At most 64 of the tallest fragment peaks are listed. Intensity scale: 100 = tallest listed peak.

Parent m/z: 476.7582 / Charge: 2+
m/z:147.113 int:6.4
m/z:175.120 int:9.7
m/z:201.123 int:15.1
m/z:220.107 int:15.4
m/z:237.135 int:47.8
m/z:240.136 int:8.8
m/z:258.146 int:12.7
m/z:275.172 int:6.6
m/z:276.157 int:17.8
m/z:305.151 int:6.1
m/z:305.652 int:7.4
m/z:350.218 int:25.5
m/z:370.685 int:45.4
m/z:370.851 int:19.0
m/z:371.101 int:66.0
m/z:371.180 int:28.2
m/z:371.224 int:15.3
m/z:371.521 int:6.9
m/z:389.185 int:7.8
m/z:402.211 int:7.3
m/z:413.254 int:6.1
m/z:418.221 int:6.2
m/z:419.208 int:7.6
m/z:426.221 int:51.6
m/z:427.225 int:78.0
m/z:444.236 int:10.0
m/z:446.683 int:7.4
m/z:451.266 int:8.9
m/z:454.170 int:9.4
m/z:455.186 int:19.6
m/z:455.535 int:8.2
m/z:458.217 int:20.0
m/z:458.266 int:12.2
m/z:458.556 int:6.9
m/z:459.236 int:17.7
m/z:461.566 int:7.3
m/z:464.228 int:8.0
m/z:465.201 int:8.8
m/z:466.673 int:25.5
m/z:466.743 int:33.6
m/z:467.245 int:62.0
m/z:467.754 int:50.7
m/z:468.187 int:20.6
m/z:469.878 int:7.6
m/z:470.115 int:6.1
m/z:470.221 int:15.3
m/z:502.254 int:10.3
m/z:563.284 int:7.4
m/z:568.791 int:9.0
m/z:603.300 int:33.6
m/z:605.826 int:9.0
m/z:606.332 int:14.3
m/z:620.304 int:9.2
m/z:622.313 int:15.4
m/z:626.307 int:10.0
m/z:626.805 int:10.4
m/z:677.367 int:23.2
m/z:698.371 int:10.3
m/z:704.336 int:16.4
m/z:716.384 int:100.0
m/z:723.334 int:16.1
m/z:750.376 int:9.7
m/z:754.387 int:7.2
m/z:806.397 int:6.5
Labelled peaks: 147.113: y1 +K, 276.157: y2 +E, 502.254: y4 +PE, 603.300: y5 +T, 716.384: y6 +L, 427.225: y7^2 +H, 237.135: b2 +VH, 350.218: b3 +L, 451.266: b4 +T, 677.367: b6 +PE, 806.397: b7 +E, 258.146: y2-18, 698.371: y6-18, 418.221: y7-18^2, 467.754: precursor-18^2
Possible sequences:
* VHLTPEEK, 99%
Calculated monoisotopic mass: 951.5025 Da | Intensity explained: 36% | Bonds covered: 6 of 7 | Residues the ladder does not order: P5-E6

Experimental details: The specimen is from Homo sapiens. The digesting enzyme was trypsin. How were the spectra acquired? On LTQ Orbitrap Velos, using CID.